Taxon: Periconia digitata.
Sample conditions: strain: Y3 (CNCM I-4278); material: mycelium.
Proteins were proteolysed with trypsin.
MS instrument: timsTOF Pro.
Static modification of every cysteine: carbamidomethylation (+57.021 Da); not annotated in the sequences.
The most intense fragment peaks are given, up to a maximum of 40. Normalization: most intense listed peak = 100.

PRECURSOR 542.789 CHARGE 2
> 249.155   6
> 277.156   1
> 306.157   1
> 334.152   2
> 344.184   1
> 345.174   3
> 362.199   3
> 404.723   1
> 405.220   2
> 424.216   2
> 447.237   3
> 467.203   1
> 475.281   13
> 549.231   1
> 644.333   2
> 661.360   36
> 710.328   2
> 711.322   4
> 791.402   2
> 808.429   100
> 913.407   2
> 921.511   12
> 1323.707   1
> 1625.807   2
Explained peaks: 362.20 (y3 +QSK) | 475.28 (y4 +L) | 661.36 (y5 +W) | 808.43 (y6 +F) | 404.72 (y6++) | 921.51 (y7 +L) | 277.16 (b2 +YL) | 424.22 (b3 +F) | 344.18 (y3-H2O) | 345.17 (y3-NH3) | 644.33 (y5-NH3) | 791.40 (y6-NH3) | 249.16 (a2) | 306.16 (int(FW-CO)) | 334.15 (int(FW)) | 447.24 (int(LFW))
Proposed peptides:
1. YLFWLQSK, 99%
PTMs: none; Chemical formula: C55H77N11O12; Calculated monoisotopic mass: 1083.5753 Da; Share of listed intensity explained: 93%; Residues whose order the peaks leave open: Q6-K8